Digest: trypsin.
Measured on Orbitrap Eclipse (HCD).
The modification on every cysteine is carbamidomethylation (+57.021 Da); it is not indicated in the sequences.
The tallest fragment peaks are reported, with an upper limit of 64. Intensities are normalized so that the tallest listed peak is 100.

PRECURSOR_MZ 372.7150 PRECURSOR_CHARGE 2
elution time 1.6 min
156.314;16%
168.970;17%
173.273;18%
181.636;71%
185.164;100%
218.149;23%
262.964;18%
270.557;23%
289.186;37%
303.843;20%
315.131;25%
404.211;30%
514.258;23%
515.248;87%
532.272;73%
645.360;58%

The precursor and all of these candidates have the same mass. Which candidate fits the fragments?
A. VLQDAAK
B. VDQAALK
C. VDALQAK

Final answer: A, VLQDAAK.

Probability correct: 99%
Ions assigned: 218.149 y2, 289.186 y3, 404.211 y4, 532.272 y5, 645.360 y6, 514.258 y5-H2O, 515.248 y5-NH3, 185.164 a2, 315.131 int(QDA)